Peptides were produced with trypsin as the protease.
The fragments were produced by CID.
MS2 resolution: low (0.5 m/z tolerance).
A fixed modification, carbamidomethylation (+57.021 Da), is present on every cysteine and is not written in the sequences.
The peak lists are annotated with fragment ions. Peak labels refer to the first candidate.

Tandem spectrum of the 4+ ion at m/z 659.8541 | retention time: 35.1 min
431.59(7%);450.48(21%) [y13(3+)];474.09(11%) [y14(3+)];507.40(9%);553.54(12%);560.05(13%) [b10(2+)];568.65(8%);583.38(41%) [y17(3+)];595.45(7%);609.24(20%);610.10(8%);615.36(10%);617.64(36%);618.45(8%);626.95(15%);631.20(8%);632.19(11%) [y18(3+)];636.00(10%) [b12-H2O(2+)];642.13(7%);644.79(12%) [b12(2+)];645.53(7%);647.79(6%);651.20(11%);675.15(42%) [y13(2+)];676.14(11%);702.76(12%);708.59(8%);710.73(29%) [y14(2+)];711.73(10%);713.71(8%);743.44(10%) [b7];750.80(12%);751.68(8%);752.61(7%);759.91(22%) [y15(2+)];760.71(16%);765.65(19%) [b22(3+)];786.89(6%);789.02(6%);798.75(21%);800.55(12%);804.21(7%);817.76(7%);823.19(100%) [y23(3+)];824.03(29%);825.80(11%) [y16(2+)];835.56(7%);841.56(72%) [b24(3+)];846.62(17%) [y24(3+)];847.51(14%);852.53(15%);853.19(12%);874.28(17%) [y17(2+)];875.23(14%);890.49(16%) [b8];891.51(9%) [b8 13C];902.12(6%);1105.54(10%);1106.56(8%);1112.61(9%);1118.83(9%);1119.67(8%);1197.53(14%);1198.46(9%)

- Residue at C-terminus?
  The residue is proline (P).

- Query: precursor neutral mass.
  Taking the proton mass 1.00728 off the m/z and then multiplying by 4 gives 2635.387 Da.

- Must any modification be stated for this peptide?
  None to report.

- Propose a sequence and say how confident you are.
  {"VASEEKVFPMVAPGKGLHEMVGVKP": 0.99}

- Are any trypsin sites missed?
  Number missed: 2, directly after K6 and K15.

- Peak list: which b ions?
  b7, b8, b10, b12, b22 and b24.